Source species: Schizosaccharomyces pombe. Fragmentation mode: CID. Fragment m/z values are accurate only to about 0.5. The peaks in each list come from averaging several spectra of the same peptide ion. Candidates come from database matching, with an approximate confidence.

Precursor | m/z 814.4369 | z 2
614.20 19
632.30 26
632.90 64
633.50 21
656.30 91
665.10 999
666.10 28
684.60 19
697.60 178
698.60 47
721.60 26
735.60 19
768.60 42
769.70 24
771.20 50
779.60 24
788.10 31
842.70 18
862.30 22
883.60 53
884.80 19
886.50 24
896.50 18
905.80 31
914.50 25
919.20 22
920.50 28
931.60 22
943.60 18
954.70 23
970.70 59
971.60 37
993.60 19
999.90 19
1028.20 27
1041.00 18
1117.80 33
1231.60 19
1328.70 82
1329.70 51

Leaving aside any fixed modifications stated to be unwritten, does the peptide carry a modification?
Yes, the peptide has oxidation on M5.

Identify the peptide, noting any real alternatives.
WLPNM[Oxidation]SWPLNIIK
Confidence: secure, 99%

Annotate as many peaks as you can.
656.30 is y11-H2O++ or y11-NH3++, 665.10 is y11++, 697.60 is y6+, 698.60 is y6+ M+1, 721.60 is y12++, 883.60 is y7+, 914.50 is b7-NH3+, 931.60 is b7+, 970.70 is y8+, 971.60 is y8+ M+1, 1117.80 is y9+, 1328.70 is y11+, 1329.70 is y11+ M+1

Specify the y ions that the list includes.
y6, y7, y8, y9, y11 and y12.

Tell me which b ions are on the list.
b7.

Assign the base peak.
The m/z 665.10 peak is y11++, meaning the last 11 residues (PNMSWPLNIIK), charge 2+.

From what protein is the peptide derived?
Metaxin-1 (mtx1, Q9HE00), residues 150 to 162.